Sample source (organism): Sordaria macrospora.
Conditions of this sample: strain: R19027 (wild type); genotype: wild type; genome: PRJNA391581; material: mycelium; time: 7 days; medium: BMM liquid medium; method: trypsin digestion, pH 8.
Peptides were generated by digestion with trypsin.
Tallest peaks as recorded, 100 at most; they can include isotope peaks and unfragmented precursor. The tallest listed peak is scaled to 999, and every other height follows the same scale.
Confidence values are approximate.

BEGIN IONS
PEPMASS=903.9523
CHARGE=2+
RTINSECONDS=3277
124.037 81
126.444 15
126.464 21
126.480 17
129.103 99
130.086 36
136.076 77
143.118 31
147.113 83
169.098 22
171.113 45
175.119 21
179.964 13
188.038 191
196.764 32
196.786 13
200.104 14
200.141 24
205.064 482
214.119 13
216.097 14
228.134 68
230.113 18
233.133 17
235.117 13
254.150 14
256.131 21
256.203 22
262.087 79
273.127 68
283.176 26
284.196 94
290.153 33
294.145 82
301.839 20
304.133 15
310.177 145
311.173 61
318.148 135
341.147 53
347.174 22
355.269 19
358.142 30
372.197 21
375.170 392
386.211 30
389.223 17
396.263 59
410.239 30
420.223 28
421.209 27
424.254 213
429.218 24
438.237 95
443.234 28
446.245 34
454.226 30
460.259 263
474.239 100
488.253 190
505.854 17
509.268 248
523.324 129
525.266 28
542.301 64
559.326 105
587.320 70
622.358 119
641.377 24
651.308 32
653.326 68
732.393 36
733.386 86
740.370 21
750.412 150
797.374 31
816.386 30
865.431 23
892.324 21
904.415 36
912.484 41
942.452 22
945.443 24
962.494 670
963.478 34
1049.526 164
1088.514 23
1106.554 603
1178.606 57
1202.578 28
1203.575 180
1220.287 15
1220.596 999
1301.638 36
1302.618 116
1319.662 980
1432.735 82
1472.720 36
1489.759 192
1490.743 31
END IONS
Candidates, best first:
* GM[Oxidation]IGIVNGSPDQLAQYK: fairly high
Molecular formula: C78H127N21O26S | Matched intensity: 81% | Protein: Extracellular serine-rich protein (SMACR_07157, A0A8S8ZQM1) | Protein positions: 122-138 | Neutral mass: 1805.890 Da | Order taken from the database: G1-M2
Peaks accounted for: 129.103: y1-H2O, 130.086: y1-NH3, 136.076: Imm-Y, 143.118: int. IG-CO, 147.113: y1, 171.113: int. IG, 200.104: int. AQ, 205.064: b2, 214.119: int. VN, 254.150: b3-CH4SO, 284.196: int. IGI, 290.153: a3, 310.177: y2, 311.173: b4-CH4SO, 318.148: b3, 341.147: int. PDQ, 347.174: a4, 375.170: b4, 420.223: y3-H2O, 421.209: y3-NH3, 424.254: b5-CH4SO, 438.237: y3, 454.226: int. PDQL, 460.259: a5, 488.253: b5, 509.268: y4, 523.324: b6-CH4SO, 525.266: y9++, 559.326: a6, 587.320: b6, 622.358: y5, 653.326: int. PDQLAQ, 733.386: y6-NH3, 740.370: b8-H2O, 750.412: y6, 865.431: y7, 962.494: y8, 1049.526: y9, 1106.554: y10, 1202.578: y11-H2O, 1203.575: y11-NH3, 1220.596: y11, 1301.638: y12-H2O, 1302.618: y12-NH3, 1319.662: y12, 1432.735: y13, 1472.720: y14-NH3, 1489.759: y14